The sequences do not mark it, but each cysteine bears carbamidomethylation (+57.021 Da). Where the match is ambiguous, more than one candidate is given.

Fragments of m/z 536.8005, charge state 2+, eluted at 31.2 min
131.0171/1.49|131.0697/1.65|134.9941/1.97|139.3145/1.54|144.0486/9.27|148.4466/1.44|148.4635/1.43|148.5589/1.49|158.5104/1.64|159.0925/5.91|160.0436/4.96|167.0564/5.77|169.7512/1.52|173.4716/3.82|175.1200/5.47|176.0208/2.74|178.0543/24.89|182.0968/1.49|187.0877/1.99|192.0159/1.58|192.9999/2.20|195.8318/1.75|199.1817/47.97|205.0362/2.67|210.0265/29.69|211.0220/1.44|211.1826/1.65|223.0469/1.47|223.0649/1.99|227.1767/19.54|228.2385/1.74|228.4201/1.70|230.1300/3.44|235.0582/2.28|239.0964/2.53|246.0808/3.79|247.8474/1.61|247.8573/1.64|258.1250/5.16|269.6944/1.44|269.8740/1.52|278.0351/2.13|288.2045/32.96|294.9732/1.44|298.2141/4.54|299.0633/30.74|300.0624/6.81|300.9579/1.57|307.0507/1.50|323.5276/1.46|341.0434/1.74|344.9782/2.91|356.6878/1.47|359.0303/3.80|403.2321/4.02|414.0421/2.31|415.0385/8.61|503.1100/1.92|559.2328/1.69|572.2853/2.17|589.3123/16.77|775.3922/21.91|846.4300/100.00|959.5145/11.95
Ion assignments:
imm(W): 159.0925
y(1): 175.1200
a(2): 199.1817
b(2): 227.1767
internal-AW-CO: 230.1300
internal-AW: 258.1250
y(2): 288.2045
b(3): 298.2141
y(3): 403.2321
internal-AWWD: 559.2328
y(4)-NH3: 572.2853
y(4): 589.3123
y(5): 775.3922
y(6): 846.4300
y(7): 959.5145
Peptide call: IIAWWDLR
Chance of being right: 0.99
Modified residues: none | Chemical formula: C53H77N13O11 | Calculated mass: 1071.5866 Da | Backbone bonds with an ion: 7 of 7 | Protein: Exported protein (KsCSTR_01660, Q1PUX8) | Position in protein: 336-343 | Neutral mass: 1071.586 Da | Termini: one end was not made by the enzyme | Order taken from the database: none

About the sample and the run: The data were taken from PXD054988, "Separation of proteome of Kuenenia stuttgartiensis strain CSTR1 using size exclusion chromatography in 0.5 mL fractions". The sample derives from Candidatus Kuenenia stuttgartensis. Sample conditions: run type: fraction series; strain: CSTR1; material: cell extract; extract: size exclusion fraction F18 (0.5 mL); fraction: F18. Digestion enzyme: trypsin. Spectra from Orbitrap Fusion, fragmentation method HCD.